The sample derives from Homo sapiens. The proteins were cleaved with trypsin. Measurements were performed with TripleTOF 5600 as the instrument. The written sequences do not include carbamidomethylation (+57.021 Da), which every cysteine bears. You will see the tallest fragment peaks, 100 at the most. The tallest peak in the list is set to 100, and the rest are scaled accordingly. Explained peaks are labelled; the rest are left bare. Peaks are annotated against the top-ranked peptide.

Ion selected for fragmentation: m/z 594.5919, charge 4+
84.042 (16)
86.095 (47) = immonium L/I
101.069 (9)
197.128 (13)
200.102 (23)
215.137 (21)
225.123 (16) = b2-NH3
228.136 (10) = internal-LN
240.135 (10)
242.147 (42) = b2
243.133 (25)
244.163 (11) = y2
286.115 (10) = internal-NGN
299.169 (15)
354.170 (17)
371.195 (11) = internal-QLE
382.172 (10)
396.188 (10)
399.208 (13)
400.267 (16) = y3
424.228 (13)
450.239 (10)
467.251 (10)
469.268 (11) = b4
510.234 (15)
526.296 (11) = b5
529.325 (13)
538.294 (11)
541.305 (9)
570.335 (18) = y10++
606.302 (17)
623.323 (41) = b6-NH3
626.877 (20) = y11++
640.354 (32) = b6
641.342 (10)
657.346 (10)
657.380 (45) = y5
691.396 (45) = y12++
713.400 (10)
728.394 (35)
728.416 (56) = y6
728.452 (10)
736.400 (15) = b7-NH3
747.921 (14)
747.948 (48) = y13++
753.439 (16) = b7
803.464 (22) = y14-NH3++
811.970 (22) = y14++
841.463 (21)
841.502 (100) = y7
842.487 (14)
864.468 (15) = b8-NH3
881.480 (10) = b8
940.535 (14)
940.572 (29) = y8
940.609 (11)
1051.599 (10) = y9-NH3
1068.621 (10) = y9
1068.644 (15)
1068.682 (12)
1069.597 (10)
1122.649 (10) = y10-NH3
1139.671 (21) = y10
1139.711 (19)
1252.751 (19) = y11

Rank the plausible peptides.
LQLNGNLQLELAQVLAQERPK (confident, 99%)

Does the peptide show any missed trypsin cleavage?
Missed cleavages: none.

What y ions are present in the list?
y2, y3, y5, y6, y7, y8, y9, y10, y11, y12, y13 and y14.